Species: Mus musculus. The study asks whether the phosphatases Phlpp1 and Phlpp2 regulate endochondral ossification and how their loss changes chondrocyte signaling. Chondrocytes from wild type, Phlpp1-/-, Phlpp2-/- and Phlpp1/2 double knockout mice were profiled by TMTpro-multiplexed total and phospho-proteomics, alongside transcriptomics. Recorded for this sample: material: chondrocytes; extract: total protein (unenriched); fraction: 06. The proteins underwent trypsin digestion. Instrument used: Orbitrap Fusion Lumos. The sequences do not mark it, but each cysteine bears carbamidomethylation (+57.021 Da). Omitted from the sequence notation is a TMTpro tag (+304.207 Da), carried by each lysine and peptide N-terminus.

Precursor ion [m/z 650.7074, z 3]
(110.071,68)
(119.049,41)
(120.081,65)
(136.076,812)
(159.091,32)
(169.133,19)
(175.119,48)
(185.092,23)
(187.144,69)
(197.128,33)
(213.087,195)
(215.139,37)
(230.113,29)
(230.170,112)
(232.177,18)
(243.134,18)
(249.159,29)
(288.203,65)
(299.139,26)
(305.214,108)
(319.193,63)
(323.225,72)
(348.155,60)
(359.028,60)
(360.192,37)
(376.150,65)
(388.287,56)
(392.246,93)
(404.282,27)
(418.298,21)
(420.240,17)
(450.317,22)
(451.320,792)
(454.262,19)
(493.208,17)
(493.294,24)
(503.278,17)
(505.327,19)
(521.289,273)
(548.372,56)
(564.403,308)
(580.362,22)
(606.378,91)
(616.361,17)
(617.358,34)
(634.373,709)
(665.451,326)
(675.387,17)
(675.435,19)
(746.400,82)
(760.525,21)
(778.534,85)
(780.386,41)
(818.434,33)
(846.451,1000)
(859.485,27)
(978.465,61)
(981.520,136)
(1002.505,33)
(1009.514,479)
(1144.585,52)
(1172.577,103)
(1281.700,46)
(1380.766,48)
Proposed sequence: SELPDYYLTIK - 99%
PTMs: only the fixed ones
Precursor error: -0.2 ppm
Share of listed intensity explained: 79%
Cleavages seen: 9 of 10
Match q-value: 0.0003
Species: Mus musculus
Precursor neutral mass: 1949.100 Da
Marked peaks:
mz,ion
451.320,y1
564.403,y2
665.451,y3
778.534,y4
392.246,b1
521.289,b2
634.373,b3
846.451,b5
1009.514,b6
1172.577,b7
760.525,y4-H2O
503.278,b2-H2O
616.361,b3-H2O
493.294,a2
606.378,a3
981.520,a6
1144.585,a7
185.092,int. PD-CO
187.144,int. LT-CO
197.128,int. LT-H2O
213.087,int. PD
215.139,int. LT
243.134,int. EL
376.150,int. PDY
136.076,Imm-Y
305.214,cleaved tag